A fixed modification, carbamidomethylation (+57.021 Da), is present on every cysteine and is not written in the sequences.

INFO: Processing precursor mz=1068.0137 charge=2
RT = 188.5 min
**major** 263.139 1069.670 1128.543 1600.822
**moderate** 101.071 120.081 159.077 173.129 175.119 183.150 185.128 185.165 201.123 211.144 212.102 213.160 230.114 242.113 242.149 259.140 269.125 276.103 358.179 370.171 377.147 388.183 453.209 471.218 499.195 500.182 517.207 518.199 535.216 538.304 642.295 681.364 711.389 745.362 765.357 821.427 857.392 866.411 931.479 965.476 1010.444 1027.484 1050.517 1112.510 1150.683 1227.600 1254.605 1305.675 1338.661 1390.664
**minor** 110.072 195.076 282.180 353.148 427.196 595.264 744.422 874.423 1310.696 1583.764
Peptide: TGTQM[Oxidation]PIYVTGITNHQNPF (very strong)
Formula: C94H143N25O30S
Precursor error: -1.2 ppm
Observed mass: 2134.013 Da
Stretches of unproven order: T1-G2, T3-Q4, P6-I7, G11-I12, T13-N14, H15-N17, P18-F19
Peak assignments: 101.07 is Imm-Q, 110.07 is Imm-H, 120.08 is Imm-F, 159.08 is b2, 173.13 is int. VT-28, 183.15 is int. PI-28, 201.12 is int. VT, 211.14 is int. PI, 212.10 is int. NP, 230.11 is int. TQ, 242.11 is b3-18, 263.14 is y2, 276.10 is int. QM[Oxidation], 358.18 is int. M[Oxidation]PI, 370.17 is b4-18, 377.15 is int. TQM[Oxidation], 388.18 is b4, 471.22 is b5-64, 517.21 is b5-18, 518.20 is b5-17, 535.22 is b5, 642.30 is y5, 745.36 is b7, 857.39 is y7, 874.42 is y15^2, 1027.48 is y9, 1128.54 is y10, 1227.60 is y11, 1390.66 is y12, 1583.76 is y14-17, 1600.82 is y14

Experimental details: The sample was prepared from Homo sapiens. Conditions of this sample: material: formalin-fixed paraffin-embedded tumor tissue; clinical group: diffuse large B-cell lymphoma; mixed: patient tumor and super-SILAC cell line standard; extract: tryptic peptides, strong anion exchange fractionation. Frag. method: HCD.